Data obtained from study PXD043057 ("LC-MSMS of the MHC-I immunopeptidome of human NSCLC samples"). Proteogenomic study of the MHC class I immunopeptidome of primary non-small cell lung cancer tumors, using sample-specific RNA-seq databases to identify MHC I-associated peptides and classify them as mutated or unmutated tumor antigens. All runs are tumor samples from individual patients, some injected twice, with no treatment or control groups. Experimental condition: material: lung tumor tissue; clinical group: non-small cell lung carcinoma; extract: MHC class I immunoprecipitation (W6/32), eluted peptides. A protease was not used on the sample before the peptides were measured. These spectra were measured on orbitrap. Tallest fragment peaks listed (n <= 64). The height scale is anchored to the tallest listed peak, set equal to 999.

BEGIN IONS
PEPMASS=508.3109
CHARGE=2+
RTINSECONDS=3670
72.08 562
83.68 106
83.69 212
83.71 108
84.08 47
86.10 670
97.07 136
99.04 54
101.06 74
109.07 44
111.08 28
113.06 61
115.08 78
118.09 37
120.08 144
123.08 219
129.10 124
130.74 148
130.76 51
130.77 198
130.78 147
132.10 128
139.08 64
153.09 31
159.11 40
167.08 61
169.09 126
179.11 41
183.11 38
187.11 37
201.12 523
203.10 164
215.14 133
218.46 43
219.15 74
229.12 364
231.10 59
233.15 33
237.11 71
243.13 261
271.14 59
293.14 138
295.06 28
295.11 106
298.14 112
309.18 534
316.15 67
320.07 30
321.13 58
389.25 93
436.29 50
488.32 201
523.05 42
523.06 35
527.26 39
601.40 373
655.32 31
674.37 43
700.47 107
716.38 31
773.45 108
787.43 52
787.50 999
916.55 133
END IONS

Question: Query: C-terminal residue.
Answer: Leucine or isoleucine, L/I.

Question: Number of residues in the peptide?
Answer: Residues: 9.

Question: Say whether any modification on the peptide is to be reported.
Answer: The answer is no.

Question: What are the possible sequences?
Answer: VESVLVRTI
Confidence: 99%

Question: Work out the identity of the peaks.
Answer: y1 +I (132.10), y2 +T (233.15), y3 +R (389.25), y4 +V (488.32), y5 +L (601.40), y6 +V (700.47), y7 +S (787.50), y8 +E (916.55), b2 +VE (229.12), b3 +S (316.15), y2-H2O (215.14), b3-H2O (298.14), a2 (201.12), int. SV-CO (159.11), int. SV (187.11), imm(V) (72.08), imm(L/I) (86.10)

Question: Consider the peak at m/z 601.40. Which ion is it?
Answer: m/z 601.40 is due to y5, that is, the last 5 residues (LVRTI), charge 1+.

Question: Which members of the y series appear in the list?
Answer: y1, y2, y3, y4, y5, y6, y7 and y8.